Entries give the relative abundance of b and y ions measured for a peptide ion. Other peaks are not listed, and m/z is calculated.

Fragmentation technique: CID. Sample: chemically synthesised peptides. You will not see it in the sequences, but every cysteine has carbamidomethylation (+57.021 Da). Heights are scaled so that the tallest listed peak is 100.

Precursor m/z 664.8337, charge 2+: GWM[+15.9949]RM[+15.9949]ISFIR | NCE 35
-----
244.108 14 = b2
288.203 14 = y2
318.197 7 = y5 2+
391.143 7 = b3
391.715 3 = y6 2+
404.186 5 = b6 2+
435.271 24 = y3
447.702 3 = b7 2+
469.766 8 = y7 2+
521.236 22 = b8 2+
522.303 43 = y4
543.283 18 = y8 2+
547.245 21 = b4
577.778 6 = b9 2+
635.388 100 = y5
636.323 78 = y9 2+
694.280 7 = b5
782.423 31 = y6
807.364 18 = b6
894.396 18 = b7
938.524 5 = y7
1041.464 25 = b8
1154.549 84 = b9
-----

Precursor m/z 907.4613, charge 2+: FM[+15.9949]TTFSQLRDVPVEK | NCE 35
-----
276.155 3 = y2
295.111 2 = b2
375.224 2 = y3
396.159 1 = b3
421.740 1 = y7 2+
472.277 62 = y4
478.282 1 = y8 2+
497.206 1 = b4
542.311 1 = y9 2+
564.779 2 = b9 2+
571.345 42 = y5
585.828 2 = y10 2+
622.292 1 = b10 2+
644.275 2 = b5
659.362 2 = y11 2+
686.372 7 = y6
709.886 4 = y12 2+
720.353 5 = b12 2+
731.307 2 = b6
760.409 20 = y13 2+
769.887 4 = b13 2+
834.409 14 = b14 2+
842.473 41 = y7
859.365 2 = b7
955.557 7 = y8
972.450 1 = b8
1083.616 4 = y9
1128.551 7 = b9
1170.648 14 = y10
1243.578 66 = b10
1317.716 8 = y11
1342.646 100 = b11
1418.764 4 = y12
1439.699 1 = b12
1519.812 6 = y13
1538.767 15 = b13
1666.847 1 = y14
1667.810 7 = b14
-----

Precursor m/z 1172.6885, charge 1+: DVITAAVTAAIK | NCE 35
-----
328.187 1 = b3
331.234 1 = y3
402.271 10 = y4
429.234 3 = b4
500.271 8 = b5
503.319 29 = y5
571.309 51 = b6
602.387 15 = y6
670.377 37 = b7
673.424 14 = y7
744.461 9 = y8
771.425 26 = b8
842.462 31 = b9
845.509 15 = y9
913.499 100 = b10
958.593 9 = y10
1026.583 19 = b11
1057.662 28 = y11
-----

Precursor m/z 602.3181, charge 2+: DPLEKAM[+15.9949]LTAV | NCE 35
-----
189.123 9 = y2
213.087 2 = b2
290.171 6 = y3
292.158 1 = b5 2+
326.171 12 = b3
375.215 1 = y7 2+
401.194 1 = b7 2+
403.255 7 = y4
455.214 24 = b4
457.736 3 = b8 2+
496.278 9 = y9 2+
508.260 41 = b9 2+
543.779 100 = b10 2+
550.291 5 = y5
583.309 14 = b5
621.328 5 = y6
654.346 8 = b6
749.423 24 = y7
801.381 18 = b7
878.465 22 = y8
914.465 29 = b8
991.549 6 = y9
1015.513 43 = b9
1086.550 10 = b10
1088.602 1 = y10
-----

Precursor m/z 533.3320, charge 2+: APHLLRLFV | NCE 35
-----
169.097 1 = b2
210.124 1 = b4 2+
265.155 3 = y2
267.674 1 = y4 2+
306.156 4 = b3
324.216 1 = y5 2+
344.716 1 = b6 2+
378.239 1 = y3
380.758 1 = y6 2+
419.240 6 = b4
449.287 100 = y7 2+
474.793 41 = b8 2+
497.813 14 = y8 2+
534.340 1 = y4
647.424 33 = y5
688.425 3 = b6
760.508 22 = y6
801.509 5 = b7
897.567 8 = y7
948.578 1 = b8
994.620 1 = y8
-----

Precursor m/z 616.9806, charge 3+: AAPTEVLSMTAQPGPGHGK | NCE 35
-----
204.134 2 = y2
240.134 3 = b3
248.137 1 = y5 2+
325.174 28 = y7 2+
341.182 6 = b4
341.193 6 = y3
389.204 10 = y8 2+
398.215 1 = y4
424.722 11 = y9 2+
470.225 20 = b5
475.246 13 = y10 2+
495.267 6 = y5
540.766 22 = y11 2+
552.289 11 = y6
569.293 22 = b6
584.282 69 = y12 2+
640.824 50 = y13 2+
649.342 62 = y7
682.377 20 = b7
690.359 100 = y14 2+
754.880 71 = y15 2+
769.409 9 = b8
777.400 10 = y8
805.404 79 = y16 2+
823.404 6 = b17 2+
848.437 5 = y9
851.914 1 = b18 2+
889.449 8 = y18 2+
900.450 3 = b9
949.485 1 = y10
1001.497 4 = b10
1072.534 3 = b11
1080.526 1 = y11
1167.557 1 = y12
1280.642 1 = y13
1297.646 1 = b13
-----

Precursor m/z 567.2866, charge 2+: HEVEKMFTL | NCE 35
-----
233.150 13 = y2
248.114 1 = b4 2+
267.109 34 = b2
312.161 1 = b5 2+
320.180 1 = y5 2+
366.177 9 = b3
377.681 2 = b6 2+
380.218 12 = y3
434.236 3 = y7 2+
451.215 20 = b7 2+
495.220 16 = b4
498.757 2 = y8 2+
501.739 100 = b8 2+
511.258 52 = y4
623.315 7 = b5
639.353 8 = y5
754.355 6 = b6
768.396 14 = y6
867.464 61 = y7
901.424 22 = b7
996.507 23 = y8
1002.471 7 = b8
-----

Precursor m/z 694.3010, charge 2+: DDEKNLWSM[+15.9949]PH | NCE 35
-----
231.061 3 = b2
253.130 32 = y2
337.142 2 = y5 2+
358.167 1 = b6 2+
360.104 7 = b3
400.165 7 = y3
451.206 1 = b7 2+
487.197 57 = y4
488.199 15 = b4
514.753 20 = y8 2+
568.240 3 = b9 2+
579.274 100 = y9 2+
602.242 18 = b5
616.766 1 = b10 2+
636.788 33 = y10 2+
673.276 88 = y5
715.326 25 = b6
786.360 37 = y6
900.403 65 = y7
901.405 51 = b7
988.437 11 = b8
1028.498 7 = y8
1135.472 22 = b9
1157.541 1 = y9
1232.525 5 = b10
1272.568 1 = y10
-----

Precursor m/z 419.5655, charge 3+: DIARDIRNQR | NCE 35
-----
152.092 1 = y2 2+
175.119 1 = y1
209.114 1 = y3 2+
228.632 1 = b4 2+
229.118 1 = b2
286.145 1 = b5 2+
287.164 1 = y4 2+
300.155 1 = b3
303.178 1 = y2
342.687 1 = b6 2+
343.706 100 = y5 2+
401.220 1 = y6 2+
417.220 1 = y3
420.738 1 = b7 2+
456.257 3 = b4
477.759 1 = b8 2+
479.270 1 = y7 2+
541.789 1 = b9 2+
571.283 47 = b5
571.331 47 = y9 2+
573.322 2 = y4
684.367 1 = b6
686.406 1 = y5
1082.570 1 = b9
-----

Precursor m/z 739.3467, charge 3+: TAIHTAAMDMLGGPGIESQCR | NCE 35
-----
212.121 1 = b4 2+
232.108 1 = y3 2+
275.624 1 = y4 2+
286.176 3 = b3
298.164 3 = b6 2+
335.150 7 = y2
340.145 3 = y5 2+
399.202 5 = b8 2+
423.235 3 = b4
425.198 4 = y7 2+
463.208 15 = y3
473.724 100 = y8 2+
502.235 46 = y9 2+
522.236 11 = b10 2+
524.283 3 = b5
530.746 34 = y10 2+
550.240 43 = y4
578.778 18 = b11 2+
587.288 17 = y11 2+
595.320 5 = b6
607.289 11 = b12 2+
635.800 17 = b13 2+
666.357 23 = b7
679.283 84 = y5
684.326 9 = b14 2+
712.837 21 = b15 2+
769.379 71 = b16 2+
775.842 9 = y14 2+
792.367 18 = y6
797.397 4 = b8
811.360 8 = y15 2+
833.900 41 = b17 2+
846.879 8 = y16 2+
849.388 16 = y7
877.416 21 = b18 2+
897.403 4 = y17 2+
912.424 14 = b9
941.445 14 = b19 2+
946.441 56 = y8
965.932 6 = y18 2+
1003.463 29 = y9
1021.461 20 = b20 2+
1043.465 17 = b10
1057.993 1 = y20 2+
1060.484 52 = y10
1156.549 18 = b11
1173.568 3 = y11
1213.570 16 = b12
1270.592 30 = b13
1537.750 1 = b16
-----